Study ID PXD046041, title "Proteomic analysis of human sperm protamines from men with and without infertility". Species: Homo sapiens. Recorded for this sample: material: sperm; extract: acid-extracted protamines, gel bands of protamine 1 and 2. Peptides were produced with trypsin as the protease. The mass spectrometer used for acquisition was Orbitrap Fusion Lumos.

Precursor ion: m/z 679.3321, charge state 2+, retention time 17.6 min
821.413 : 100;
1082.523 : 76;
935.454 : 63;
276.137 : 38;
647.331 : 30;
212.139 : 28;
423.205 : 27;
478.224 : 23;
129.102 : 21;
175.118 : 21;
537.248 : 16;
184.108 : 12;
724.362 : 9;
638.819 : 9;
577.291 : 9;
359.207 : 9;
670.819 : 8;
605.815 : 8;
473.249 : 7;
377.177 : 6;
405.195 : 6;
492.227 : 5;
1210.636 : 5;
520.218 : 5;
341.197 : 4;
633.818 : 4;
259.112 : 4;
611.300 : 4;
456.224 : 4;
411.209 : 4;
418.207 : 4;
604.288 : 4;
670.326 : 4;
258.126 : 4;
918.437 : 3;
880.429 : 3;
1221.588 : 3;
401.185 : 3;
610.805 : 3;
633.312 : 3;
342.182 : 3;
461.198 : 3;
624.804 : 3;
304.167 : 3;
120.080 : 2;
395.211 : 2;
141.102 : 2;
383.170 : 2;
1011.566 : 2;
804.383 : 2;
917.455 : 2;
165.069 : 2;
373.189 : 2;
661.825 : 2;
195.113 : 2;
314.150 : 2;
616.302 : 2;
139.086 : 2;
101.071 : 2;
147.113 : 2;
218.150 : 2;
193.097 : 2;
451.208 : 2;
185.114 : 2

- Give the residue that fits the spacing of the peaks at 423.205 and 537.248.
  Gap 114.043: asparagine (N), residue mass 114.043.

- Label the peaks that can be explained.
  175.118 [y1 +R]; 377.177 [y3 +SD]; 478.224 [y4 +T]; 577.291 [y5 +V]; 724.362 [y6 +F]; 821.413 [y7 +P]; 411.209 [y7(2+)]; 935.454 [y8 +N]; 1082.523 [y9 +F]; 605.815 [y10(2+) +K]; 276.137 [b2 +M[+15.9949]K]; 423.205 [b3 +F]; 537.248 [b4 +N]; 880.429 [b7 +PFV]; 461.198 [y4-NH3]; 804.383 [y7-NH3]; 918.437 [y8-NH3]; 212.139 [b2-CH4SO]; 258.126 [b2-H2O]; 259.112 [b2-NH3]; 359.207 [b3-CH4SO]; 405.195 [b3-H2O]; 473.249 [b4-CH4SO]; 520.218 [b4-NH3]; 395.211 [a3]; 647.331 [precursor-CH4SO(2+)]; 670.326 [precursor-H2O(2+)]; 670.819 [precursor-NH3(2+)]; 120.080 [imm. F]

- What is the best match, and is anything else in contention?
  M[+15.9949]KFNPFVTSDR
Match confidence: high, 99%